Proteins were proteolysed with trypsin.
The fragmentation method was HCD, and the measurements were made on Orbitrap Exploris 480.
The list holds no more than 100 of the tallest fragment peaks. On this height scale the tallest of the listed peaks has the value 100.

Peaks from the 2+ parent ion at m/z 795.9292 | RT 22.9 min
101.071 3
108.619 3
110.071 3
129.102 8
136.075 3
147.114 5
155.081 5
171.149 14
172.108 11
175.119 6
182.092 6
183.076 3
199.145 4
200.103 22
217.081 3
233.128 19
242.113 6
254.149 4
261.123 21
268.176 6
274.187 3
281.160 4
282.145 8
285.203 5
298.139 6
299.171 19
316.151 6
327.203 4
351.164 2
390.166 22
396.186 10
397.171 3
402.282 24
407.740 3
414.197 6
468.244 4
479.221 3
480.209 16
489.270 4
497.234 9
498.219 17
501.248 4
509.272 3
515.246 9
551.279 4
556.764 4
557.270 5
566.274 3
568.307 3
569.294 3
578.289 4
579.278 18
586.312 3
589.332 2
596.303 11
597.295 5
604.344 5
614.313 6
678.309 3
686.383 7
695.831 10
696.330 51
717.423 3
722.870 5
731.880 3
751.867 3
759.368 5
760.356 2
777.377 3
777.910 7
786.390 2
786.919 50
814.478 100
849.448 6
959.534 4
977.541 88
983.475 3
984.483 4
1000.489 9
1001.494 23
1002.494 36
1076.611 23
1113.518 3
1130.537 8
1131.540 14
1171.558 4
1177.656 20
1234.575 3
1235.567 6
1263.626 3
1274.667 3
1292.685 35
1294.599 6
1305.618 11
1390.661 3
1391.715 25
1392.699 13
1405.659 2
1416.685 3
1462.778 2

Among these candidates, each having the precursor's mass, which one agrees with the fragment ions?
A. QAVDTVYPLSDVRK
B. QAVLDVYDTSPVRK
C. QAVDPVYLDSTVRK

A, namely QAVDTVYPLSDVRK. Count of matched b and y ions: 20 for A, 7 for B and 11 for C.

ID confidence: firm
Fragment annotation: y7 at 814.478 | y8 at 977.541 | prec-H2O++ at 786.919 | y11 at 1292.685 | y3 at 402.282 | y9 at 1076.611 | b2 at 200.103 | YP internal at 261.123 | y10 at 1177.656 | YP-CO internal at 233.128 | b3 at 299.171 | b5-NH3 at 498.219 | a2 at 172.108 | b6-H2O at 596.303 | b4-H2O at 396.186 | b5 at 515.246 | b5-H2O at 497.234 | y1-H2O at 129.102 | b3-NH3 at 282.145 | b4 at 414.197 | VDT internal at 316.151 | VDT-H2O internal at 298.139 | b2-H2O at 182.092 | b6 at 614.313 | y2-H2O at 285.203 | y5 at 604.344 | b13++ at 722.870 | b7-H2O at 759.368 | y1 at 147.114 | y8++ at 489.270 | b3-H2O at 281.160 | b11-H2O at 1171.558 | y8-H2O at 959.534 | b4-NH3 at 397.171 | y7++ at 407.740 | b7 at 777.377 | Y immonium at 136.075 | y6 at 717.423 | y11-H2O at 1274.667 | a1 at 101.071 | DT internal at 217.081 | b2-NH3 at 183.076 | b7-NH3 at 760.356 | y10++ at 589.332 | y13 at 1462.778